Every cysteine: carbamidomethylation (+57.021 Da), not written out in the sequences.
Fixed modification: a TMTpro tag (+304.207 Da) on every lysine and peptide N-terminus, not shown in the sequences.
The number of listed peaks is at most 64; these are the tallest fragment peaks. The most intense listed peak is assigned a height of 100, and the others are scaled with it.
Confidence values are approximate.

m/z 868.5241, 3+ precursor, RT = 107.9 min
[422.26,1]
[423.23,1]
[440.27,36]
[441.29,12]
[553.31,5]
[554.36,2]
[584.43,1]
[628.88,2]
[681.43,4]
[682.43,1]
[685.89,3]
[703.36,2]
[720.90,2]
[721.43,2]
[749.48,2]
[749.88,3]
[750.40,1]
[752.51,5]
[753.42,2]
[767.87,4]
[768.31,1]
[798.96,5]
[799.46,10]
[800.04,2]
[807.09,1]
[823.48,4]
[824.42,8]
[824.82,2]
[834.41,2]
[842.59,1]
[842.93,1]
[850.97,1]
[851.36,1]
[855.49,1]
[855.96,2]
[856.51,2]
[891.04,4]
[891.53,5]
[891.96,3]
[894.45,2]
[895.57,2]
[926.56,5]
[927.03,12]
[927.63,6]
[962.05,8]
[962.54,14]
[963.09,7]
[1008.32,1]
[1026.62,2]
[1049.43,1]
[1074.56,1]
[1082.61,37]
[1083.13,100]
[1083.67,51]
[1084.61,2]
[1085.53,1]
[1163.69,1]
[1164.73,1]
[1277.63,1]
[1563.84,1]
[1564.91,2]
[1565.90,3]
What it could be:
1. TLPVAIGGTAALAGVLAAAQLPPAR: strong
Modifications: only the fixed ones
Calculated mass: 2602.5495 Da
Cleavages seen: 11 of 24
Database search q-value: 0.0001
Precursor neutral mass: 2602.550 Da
Stretches of unproven order: T1-G7, G8-A11, L16-A17, P22-R25
Annotated peaks:
  440.27 y4
  553.31 y5
  681.43 y6
  752.51 y7
  823.48 y8
  1163.69 y12
  824.42 y18 2+
  628.88 b11 2+
  685.89 b12 2+
  749.48 b14 2+
  799.46 b15 2+
  891.53 b17 2+
  927.03 b18 2+
  962.54 b19 2+
  1083.13 b21 2+
  441.29 y4 isotope
  554.36 y5 isotope
  682.43 y6 isotope
  753.42 y7 isotope
  1164.73 y12 isotope

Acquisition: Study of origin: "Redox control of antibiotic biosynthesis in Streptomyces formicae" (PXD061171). The origin of the sample is Streptomyces formicae. Conditions of this sample: material: whole-cell biomass; medium: SFM agar; time: 5 days growth. Peptides were generated by digestion with trypsin. Setup: Orbitrap Eclipse, CID. Expect fragment mass errors of up to 0.5 m/z.